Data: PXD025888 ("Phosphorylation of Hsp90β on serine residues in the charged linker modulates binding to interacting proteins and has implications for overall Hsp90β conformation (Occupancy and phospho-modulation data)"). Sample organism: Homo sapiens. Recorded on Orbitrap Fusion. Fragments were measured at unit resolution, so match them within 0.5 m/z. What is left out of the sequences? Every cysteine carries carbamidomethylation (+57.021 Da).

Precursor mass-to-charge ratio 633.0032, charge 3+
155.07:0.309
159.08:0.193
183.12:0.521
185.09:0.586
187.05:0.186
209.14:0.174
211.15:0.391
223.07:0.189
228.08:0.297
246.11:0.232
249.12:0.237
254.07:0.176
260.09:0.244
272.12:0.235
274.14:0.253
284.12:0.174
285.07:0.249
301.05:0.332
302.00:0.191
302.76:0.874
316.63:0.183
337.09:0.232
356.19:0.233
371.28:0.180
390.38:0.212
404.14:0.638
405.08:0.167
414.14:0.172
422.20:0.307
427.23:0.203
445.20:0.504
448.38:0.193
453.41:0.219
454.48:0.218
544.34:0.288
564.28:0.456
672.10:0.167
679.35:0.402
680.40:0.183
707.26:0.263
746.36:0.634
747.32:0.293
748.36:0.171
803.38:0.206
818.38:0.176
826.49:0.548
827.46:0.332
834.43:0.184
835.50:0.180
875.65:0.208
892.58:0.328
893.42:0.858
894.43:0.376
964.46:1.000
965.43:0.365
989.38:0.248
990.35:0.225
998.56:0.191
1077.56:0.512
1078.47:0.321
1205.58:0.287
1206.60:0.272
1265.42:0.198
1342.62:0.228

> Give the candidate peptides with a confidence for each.
1) LNQQAHQLAFDSVFLR[Label:13C(6)15N(4)] [firm, 99%]

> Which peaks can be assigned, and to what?
y1 (185.09) | y3++ (223.07) | b2 (228.08) | b3 (356.19) | y3-H2O (427.23) | y3 (445.20) | y11+++ (448.38) | y4 (544.34) | y11++ (672.10) | y12++ (707.26) | y6 (746.36) | y6 13C (747.32) | b7-NH3 (803.38) | y15++ (892.58) | y7 (893.42) | y7 13C (894.43) | y8 (964.46) | y8 13C (965.43) | y9 (1077.56) | y9 13C (1078.47) | y10 (1205.58) | y10 13C (1206.60) | y11 (1342.62)

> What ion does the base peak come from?
mz=964.46; ion=y8; description=the last 8 residues (AFDSVFLR), charge 1+

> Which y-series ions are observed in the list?
y1, y3, y4, y6, y7, y8, y9, y10, y11, y12 and y15.

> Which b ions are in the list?
b2 and b3.

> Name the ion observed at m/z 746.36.
Peak m/z 746.36 -> y6: the last 6 residues (DSVFLR), charge 1+.